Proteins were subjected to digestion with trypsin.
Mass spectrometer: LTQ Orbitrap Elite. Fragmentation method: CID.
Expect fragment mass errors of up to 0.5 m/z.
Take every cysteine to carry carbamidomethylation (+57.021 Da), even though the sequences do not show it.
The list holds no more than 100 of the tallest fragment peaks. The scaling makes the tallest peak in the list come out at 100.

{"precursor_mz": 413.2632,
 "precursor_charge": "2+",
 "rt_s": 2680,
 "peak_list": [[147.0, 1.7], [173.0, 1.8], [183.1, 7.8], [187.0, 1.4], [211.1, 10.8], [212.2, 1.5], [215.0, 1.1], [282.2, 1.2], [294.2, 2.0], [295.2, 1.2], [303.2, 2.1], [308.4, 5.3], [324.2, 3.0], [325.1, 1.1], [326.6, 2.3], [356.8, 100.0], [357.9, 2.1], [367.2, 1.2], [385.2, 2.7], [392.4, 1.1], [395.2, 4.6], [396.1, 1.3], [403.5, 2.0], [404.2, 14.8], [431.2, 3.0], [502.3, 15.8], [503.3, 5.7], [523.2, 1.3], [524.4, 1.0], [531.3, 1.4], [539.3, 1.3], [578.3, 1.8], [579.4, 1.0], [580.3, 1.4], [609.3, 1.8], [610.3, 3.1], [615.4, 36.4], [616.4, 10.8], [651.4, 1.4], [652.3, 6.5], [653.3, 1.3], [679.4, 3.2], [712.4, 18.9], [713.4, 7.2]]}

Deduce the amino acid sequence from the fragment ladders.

The neutral mass of the precursor (m/z 413.2632, 2+) is 824.512 Da.

Take water plus a proton (19.018) as the start and read the y series from the C-terminus:
y 303.2: +284.2 = maybe F + H, or H + M(+15.99), or K/Q + R; order not shown
y 431.2: +128.0 = K/Q
y 502.3: +71.1 = A
y 615.4: +113.1 = L/I
y 712.4: +97.0 = P
What remains between the final y ion and the whole peptide (MH+)? 113.1 = L/I

b series, N-terminal residue first, counted from a proton (1.007):
b2 211.1: +210.1 = maybe L/I + P; order not shown
b3 324.2: +113.1 = L/I
b4 395.2: +71.0 = A
b 679.4: +284.2 = maybe F + H, or H + M(+15.99), or K/Q + R; order not shown
From: last b ion; to: whole peptide (MH+ - H2O); difference: 128.1 = K/Q

Given the precursor mass, the b ion at 679.4 and the y ion at 303.2 break bonds that are 156.1 apart: maybe R, or G + V; order not shown

What the steps support is LPLA(K/Q)[156.1](K/Q); they leave the rest open. Leu and Ile weigh the same, so both are written L.

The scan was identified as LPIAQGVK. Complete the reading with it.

- GV: calculated 156.090, observed 156.1
The whole peptide comes to 824.512 Da, against 824.512 measured.

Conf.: 99%
Fragment annotation:
a2: 183.1
b2: 211.1
y3: 303.2
b3: 324.2
y7^2+: 356.8
b4: 395.2
b4 isotope: 396.1
parent-18^2+: 404.2
y4: 431.2
y5: 502.3
y5 isotope: 503.3
y6: 615.4
y6 isotope: 616.4
b7: 679.4
y7: 712.4
y7 isotope: 713.4